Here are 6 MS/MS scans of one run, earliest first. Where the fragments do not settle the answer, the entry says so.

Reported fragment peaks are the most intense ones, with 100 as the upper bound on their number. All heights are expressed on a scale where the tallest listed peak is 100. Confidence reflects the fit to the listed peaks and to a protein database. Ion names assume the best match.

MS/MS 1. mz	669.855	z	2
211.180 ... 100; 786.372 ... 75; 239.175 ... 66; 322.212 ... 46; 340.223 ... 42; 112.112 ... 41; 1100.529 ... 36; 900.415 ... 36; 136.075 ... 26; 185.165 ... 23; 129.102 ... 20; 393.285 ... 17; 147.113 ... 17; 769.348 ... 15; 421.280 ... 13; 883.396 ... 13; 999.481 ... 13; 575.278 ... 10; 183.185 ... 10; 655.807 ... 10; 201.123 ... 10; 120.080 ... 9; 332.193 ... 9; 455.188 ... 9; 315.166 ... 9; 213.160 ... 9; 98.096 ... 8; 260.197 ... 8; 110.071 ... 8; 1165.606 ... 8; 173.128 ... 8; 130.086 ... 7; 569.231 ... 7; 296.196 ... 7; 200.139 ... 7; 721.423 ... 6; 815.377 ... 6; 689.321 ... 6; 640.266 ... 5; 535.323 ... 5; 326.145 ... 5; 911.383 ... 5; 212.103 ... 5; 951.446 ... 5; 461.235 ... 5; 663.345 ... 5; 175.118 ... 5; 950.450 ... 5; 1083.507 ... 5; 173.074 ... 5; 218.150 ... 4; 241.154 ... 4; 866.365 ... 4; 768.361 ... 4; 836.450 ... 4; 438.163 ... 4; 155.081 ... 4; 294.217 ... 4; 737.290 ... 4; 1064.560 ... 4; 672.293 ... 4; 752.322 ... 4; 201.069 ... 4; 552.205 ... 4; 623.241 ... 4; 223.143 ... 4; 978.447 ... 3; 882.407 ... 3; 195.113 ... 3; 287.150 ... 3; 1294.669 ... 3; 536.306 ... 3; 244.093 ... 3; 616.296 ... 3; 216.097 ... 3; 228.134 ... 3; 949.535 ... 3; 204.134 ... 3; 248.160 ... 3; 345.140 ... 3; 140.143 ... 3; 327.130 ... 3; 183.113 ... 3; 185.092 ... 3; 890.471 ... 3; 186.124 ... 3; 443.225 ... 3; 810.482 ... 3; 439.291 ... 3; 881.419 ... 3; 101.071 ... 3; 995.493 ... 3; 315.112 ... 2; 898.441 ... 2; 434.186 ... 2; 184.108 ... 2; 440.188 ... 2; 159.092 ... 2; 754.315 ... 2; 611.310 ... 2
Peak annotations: [(147.113, "y_1"), (218.150, "y_2"), (332.193, "y_3"), (461.235, "y_4"), (575.278, "y_5"), (689.321, "y_6"), (786.372, "y_7"), (900.415, "y_8"), (999.481, "y_9"), (1100.529, "y_10"), (239.175, "b_2"), (340.223, "b_3"), (439.291, "b_4"), (129.102, "y_1-H2O"), (130.086, "y_1-NH3"), (200.139, "y_2-H2O"), (201.123, "y_2-NH3"), (315.166, "y_3-NH3"), (443.225, "y_4-H2O"), (672.293, "y_6-NH3"), (768.361, "y_7-H2O"), (769.348, "y_7-NH3"), (882.407, "y_8-H2O"), (883.396, "y_8-NH3"), (1083.507, "y_10-NH3"), (322.212, "b_3-H2O"), (421.280, "b_4-H2O"), (535.323, "b_5-H2O"), (536.306, "b_5-NH3"), (98.096, "a_1"), (211.180, "a_2"), (184.108, "int(NP-CO)"), (212.103, "int(NP)"), (216.097, "int(NE-CO)"), (244.093, "int(NE)"), (326.145, "int(NPN)"), (440.188, "int(NPNN)"), (455.188, "int(PNNE)"), (569.231, "int(PNNEN)"), (640.266, "int(PNNENA)")]
Sequence: [Delta:H(2)C(2)]-VLTVNPNNENAK
Match confidence: 0.75
Measured neutral mass: 1337.695 Da

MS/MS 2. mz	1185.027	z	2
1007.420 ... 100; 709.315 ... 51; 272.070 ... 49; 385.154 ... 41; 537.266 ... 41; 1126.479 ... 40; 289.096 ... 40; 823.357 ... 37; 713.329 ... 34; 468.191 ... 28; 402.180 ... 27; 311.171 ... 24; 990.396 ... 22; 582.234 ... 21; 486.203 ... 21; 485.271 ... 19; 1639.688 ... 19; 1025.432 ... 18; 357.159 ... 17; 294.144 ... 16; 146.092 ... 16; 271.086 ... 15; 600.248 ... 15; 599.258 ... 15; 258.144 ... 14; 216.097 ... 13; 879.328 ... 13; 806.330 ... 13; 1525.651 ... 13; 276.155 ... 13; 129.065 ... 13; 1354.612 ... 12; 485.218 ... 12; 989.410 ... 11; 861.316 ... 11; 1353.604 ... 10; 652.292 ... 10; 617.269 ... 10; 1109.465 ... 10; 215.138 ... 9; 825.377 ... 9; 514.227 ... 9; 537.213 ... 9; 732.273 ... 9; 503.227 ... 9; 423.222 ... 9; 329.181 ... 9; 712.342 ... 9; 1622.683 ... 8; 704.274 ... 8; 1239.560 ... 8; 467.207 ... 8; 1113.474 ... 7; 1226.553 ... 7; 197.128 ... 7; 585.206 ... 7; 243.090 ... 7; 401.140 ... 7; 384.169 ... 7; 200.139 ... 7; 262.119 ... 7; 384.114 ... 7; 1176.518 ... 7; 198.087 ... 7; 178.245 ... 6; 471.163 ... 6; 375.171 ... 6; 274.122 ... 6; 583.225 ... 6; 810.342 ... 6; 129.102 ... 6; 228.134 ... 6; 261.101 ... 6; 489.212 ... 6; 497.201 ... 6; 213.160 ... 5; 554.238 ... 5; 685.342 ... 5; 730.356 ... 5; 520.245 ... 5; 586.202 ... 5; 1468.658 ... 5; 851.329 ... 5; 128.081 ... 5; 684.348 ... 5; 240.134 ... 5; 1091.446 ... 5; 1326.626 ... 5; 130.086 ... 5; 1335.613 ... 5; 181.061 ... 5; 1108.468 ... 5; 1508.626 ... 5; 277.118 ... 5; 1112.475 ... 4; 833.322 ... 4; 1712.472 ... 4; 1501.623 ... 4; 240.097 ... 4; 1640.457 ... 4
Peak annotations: [(1025.432, "y_8"), (1126.479, "y_9"), (1239.560, "y_10"), (1353.604, "y_11"), (1525.651, "y_13"), (1639.688, "y_14"), (289.096, "b_2"), (402.180, "b_3"), (503.227, "b_4"), (617.269, "b_5"), (730.356, "b_6"), (129.102, "y_1-H2O"), (130.086, "y_1-NH3"), (1007.420, "y_8-H2O"), (1108.468, "y_9-H2O"), (1508.626, "y_13-NH3"), (1622.683, "y_14-NH3"), (271.086, "b_2-H2O"), (272.070, "b_2-NH3"), (384.169, "b_3-H2O"), (385.154, "b_3-NH3"), (485.218, "b_4-H2O"), (486.203, "b_4-NH3"), (599.258, "b_5-H2O"), (600.248, "b_5-NH3"), (712.342, "b_6-H2O"), (713.329, "b_6-NH3"), (1112.475, "b_10-H2O"), (1226.553, "b_11-NH3"), (261.101, "a_2"), (1176.518, "parent-NH3^2"), (197.128, "int(LT-H2O)"), (198.087, "int(TN-H2O)"), (200.139, "int(NI-CO)"), (215.138, "int(LT)"), (216.097, "int(TN)"), (228.134, "int(NI)"), (262.119, "int(NF)"), (274.122, "int(C[Carbamidomethyl]L)"), (311.171, "int(LTN-H2O)"), (329.181, "int(LTN)"), (357.159, "int(C[Carbamidomethyl]LT-H2O)"), (375.171, "int(C[Carbamidomethyl]LT)"), (401.140, "int(NGDN)"), (489.212, "int(C[Carbamidomethyl]LTN)"), (1354.612, "y_11 M+1")]
Sequence: QC[Carbamidomethyl]LTNINGDNITWSGD[Carbamidomethyl]NFDK
Match confidence: 0.35
Alternatives: QC[Carbamidomethyl]LTNINGDNITWSGDNFD[Carbamidomethyl]K (prob. 0.35)
The fragments leave the site open.
Measured neutral mass: 2368.039 Da

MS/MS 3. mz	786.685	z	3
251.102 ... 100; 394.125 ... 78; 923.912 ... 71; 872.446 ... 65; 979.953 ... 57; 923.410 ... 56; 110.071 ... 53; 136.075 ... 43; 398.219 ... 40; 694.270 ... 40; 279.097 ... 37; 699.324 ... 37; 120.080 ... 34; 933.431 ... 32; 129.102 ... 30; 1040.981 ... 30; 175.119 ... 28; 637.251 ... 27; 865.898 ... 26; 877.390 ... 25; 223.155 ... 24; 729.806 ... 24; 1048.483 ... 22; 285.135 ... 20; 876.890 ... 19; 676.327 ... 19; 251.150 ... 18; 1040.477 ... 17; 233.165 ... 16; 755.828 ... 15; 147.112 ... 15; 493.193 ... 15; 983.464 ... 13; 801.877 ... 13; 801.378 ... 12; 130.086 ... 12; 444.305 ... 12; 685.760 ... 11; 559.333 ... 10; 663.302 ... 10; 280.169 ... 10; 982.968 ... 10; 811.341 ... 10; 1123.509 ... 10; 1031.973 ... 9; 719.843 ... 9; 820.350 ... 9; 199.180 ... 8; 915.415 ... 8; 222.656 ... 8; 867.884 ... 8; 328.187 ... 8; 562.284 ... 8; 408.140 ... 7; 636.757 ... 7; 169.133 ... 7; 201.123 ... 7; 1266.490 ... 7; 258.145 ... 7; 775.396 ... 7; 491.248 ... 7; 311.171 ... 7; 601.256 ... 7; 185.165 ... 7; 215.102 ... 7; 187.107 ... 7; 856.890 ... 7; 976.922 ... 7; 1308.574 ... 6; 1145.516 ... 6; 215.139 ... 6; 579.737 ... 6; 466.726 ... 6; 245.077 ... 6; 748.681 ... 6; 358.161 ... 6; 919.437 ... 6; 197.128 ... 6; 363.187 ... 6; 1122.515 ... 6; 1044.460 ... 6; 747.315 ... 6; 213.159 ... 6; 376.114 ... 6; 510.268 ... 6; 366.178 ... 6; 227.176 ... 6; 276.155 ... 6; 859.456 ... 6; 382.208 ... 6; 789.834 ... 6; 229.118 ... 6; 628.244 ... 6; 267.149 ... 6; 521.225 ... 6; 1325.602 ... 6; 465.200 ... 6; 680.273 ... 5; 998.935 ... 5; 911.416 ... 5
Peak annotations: [(147.112, "y_1"), (276.155, "y_2"), (363.187, "y_3"), (491.248, "y_4"), (562.284, "y_5"), (676.327, "y_6"), (775.396, "y_7"), (872.446, "y_8"), (755.828, "y_14^2"), (820.350, "y_15^2"), (876.890, "y_16^2"), (933.431, "y_17^2"), (982.968, "y_18^2"), (1040.477, "y_19^2"), (279.097, "b_2"), (394.125, "b_3"), (493.193, "b_4"), (129.102, "y_1-H2O"), (130.086, "y_1-NH3"), (258.145, "y_2-H2O"), (747.315, "y_14-NH3^2"), (811.341, "y_15-H2O^2"), (867.884, "y_16-H2O^2"), (1031.973, "y_19-NH3^2"), (376.114, "b_3-H2O"), (251.102, "a_2"), (465.200, "a_4"), (311.171, "int(NVP)"), (328.187, "int(DVL)"), (382.208, "int(PVNA)"), (510.268, "int(PVNAQ)"), (136.075, "imm. Y"), (877.390, "y_16^2 M+1"), (983.464, "y_18^2 M+1"), (1040.981, "y_19^2 M+1")]
Sequence: DYDVLIEGNTDNVPVNAQSEK + a calcium ion in place of two protons (+37.947 Da) (site open)
Match confidence: 0.90
Measured neutral mass: 2357.033 Da

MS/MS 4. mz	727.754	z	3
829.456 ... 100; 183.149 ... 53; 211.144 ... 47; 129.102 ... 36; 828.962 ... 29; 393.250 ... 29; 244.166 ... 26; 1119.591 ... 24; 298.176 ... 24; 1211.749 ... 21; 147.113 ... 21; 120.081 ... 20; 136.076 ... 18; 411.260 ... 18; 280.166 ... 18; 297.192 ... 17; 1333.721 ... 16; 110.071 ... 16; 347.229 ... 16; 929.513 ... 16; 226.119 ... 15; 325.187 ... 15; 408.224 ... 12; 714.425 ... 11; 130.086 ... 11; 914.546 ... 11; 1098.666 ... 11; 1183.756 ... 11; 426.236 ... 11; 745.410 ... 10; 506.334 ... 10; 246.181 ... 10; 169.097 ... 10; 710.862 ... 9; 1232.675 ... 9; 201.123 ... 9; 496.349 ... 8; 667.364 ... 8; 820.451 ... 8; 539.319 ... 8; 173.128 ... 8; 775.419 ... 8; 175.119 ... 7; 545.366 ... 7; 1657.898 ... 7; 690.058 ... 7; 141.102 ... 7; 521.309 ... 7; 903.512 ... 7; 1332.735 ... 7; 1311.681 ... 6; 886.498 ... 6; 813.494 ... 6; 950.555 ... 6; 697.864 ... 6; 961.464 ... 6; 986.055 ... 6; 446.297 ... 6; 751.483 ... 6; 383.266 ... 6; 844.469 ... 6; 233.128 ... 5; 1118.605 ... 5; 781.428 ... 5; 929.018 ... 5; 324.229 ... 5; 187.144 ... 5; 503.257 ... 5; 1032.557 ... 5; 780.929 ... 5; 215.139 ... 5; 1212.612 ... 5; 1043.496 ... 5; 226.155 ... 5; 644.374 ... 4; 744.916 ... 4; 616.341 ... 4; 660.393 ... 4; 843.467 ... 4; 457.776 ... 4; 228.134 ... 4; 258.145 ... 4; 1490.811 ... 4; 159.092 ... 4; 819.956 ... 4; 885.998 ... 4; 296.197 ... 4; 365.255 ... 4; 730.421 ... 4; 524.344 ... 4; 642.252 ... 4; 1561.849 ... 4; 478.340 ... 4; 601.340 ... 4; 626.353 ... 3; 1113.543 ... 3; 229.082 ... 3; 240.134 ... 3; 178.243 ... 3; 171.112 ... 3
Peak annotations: [(147.113, "y_1"), (246.181, "y_2"), (347.229, "y_3"), (446.297, "y_4"), (545.366, "y_5"), (660.393, "y_6"), (775.419, "y_7"), (903.512, "y_8"), (1032.557, "y_9"), (1119.591, "y_10"), (1232.675, "y_11"), (1333.721, "y_12"), (667.364, "y_12^2"), (745.410, "y_14^2"), (780.929, "y_15^2"), (1657.898, "y_16"), (829.456, "y_16^2"), (885.998, "y_17^2"), (929.513, "y_18^2"), (986.055, "y_19^2"), (690.058, "y_20^3"), (211.144, "b_2"), (324.229, "b_3"), (411.260, "b_4"), (524.344, "b_5"), (129.102, "y_1-H2O"), (130.086, "y_1-NH3"), (215.139, "y_4-NH3^2"), (820.451, "y_16-H2O^2"), (393.250, "b_4-H2O"), (506.334, "b_5-H2O"), (183.149, "a_2"), (383.266, "a_4"), (496.349, "a_5"), (141.102, "int(PA-CO)"), (169.097, "int(PA)"), (173.128, "int(IS-CO)"), (201.123, "int(IS)"), (226.119, "int(PAG)"), (228.134, "int(AGV)"), (258.145, "int(Q[Deamidated]K)"), (280.166, "int(PIS-H2O)"), (298.176, "int(PIS)"), (325.187, "int(PAGV)"), (426.236, "int(PAGVT)"), (539.319, "int(PAGVTI)"), (781.428, "y_15^2 M+1"), (886.498, "y_17^2 M+1")]
Sequence: LPISIPAGVTISQ[Deamidated]KDDVVTVK
Match confidence: 0.99
PTMs: deamidation on Q13
Formula: C98H169N23O32
Source protein: Large ribosomal subunit protein uL6 (rplF, A0A0S3UJB1)
Measured neutral mass: 2180.240 Da

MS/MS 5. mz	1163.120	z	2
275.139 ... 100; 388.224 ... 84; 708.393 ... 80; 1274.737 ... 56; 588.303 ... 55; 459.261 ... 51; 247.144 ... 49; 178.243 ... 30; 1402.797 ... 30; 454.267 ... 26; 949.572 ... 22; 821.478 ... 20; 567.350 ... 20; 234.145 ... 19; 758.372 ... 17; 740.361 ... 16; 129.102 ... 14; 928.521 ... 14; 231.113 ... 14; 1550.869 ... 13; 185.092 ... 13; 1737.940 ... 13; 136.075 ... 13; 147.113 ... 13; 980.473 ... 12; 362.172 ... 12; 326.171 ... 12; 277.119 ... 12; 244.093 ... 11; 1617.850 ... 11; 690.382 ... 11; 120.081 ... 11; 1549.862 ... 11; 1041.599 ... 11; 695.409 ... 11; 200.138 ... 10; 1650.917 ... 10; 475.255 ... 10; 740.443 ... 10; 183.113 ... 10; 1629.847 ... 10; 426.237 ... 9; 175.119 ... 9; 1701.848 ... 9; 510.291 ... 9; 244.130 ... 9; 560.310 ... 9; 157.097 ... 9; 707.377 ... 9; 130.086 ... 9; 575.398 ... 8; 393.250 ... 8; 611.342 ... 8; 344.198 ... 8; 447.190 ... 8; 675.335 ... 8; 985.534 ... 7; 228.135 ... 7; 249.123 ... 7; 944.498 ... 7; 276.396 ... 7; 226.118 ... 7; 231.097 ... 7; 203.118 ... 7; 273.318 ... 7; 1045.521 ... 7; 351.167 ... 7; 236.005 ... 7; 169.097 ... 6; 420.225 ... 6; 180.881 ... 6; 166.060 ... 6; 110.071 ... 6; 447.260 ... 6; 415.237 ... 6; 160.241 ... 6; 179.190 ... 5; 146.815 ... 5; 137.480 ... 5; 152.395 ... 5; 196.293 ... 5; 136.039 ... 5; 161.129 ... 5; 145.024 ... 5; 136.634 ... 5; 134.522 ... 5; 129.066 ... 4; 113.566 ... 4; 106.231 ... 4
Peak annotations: [(147.113, "y_1"), (234.145, "y_2"), (510.291, "y_4"), (611.342, "y_5"), (708.393, "y_6"), (821.478, "y_7"), (949.572, "y_8"), (1274.737, "y_11"), (1402.797, "y_13"), (1549.862, "y_14"), (1650.917, "y_15"), (1737.940, "y_16"), (275.139, "b_2"), (388.224, "b_3"), (459.261, "b_4"), (588.303, "b_5"), (675.335, "b_6"), (980.473, "b_9"), (1617.850, "b_15"), (129.102, "y_1-H2O"), (130.086, "y_1-NH3"), (690.382, "y_6-H2O"), (758.372, "b_7-H2O"), (247.144, "a_2"), (560.310, "a_5"), (129.066, "int(GA)"), (169.097, "int(AP)"), (226.118, "int(GAP)"), (231.113, "int(TF-H2O)"), (244.130, "int(DK)"), (249.123, "int(TF)"), (326.171, "int(PLD)"), (362.172, "int(PTY)"), (454.267, "int(PLDK)"), (475.255, "int(LPTY)"), (567.350, "int(PLDKL)"), (120.081, "imm. F"), (136.075, "imm. Y"), (1550.869, "y_14 M+1")]
Sequence: [Delta:H(2)C(2)]-TFLAESTFGAPLDKLPTYLSK
Match confidence: 0.90
PTMs: an acetaldehyde adduct on the N-terminus
Measured neutral mass: 2324.225 Da

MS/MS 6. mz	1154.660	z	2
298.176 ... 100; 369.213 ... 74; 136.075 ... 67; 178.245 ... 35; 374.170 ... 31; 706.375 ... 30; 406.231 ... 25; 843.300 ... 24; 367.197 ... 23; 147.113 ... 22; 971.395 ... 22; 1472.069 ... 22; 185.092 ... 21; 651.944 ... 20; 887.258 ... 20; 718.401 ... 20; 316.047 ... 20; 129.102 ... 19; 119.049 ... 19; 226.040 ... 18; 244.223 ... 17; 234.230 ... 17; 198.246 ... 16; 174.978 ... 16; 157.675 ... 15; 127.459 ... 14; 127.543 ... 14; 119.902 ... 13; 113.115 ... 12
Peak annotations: [(147.113, "y_1"), (406.231, "y_4"), (185.092, "b_2"), (298.176, "b_3"), (369.213, "b_4"), (129.102, "y_1-H2O")]
Sequence: [Delta:H(2)C(2)]-TGLAVTDPLQIIANGLVTVATSK
Match confidence: 0.40
Measured neutral mass: 2307.305 Da

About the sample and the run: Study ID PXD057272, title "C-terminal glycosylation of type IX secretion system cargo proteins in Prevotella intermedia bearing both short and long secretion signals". The sample was obtained from Prevotella intermedia ATCC 25611 = DSM 20706. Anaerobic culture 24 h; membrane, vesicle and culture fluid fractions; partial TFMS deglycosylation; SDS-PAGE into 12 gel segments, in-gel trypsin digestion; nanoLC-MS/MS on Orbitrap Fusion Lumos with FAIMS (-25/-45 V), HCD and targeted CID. Sample details: strain: ATCC 25611; medium: brain-heart infusion and tryptic soy broth with hemin, vitamin K and cysteine; time: 24 h growth. Digested with trypsin. The instrument used was Orbitrap Fusion Lumos.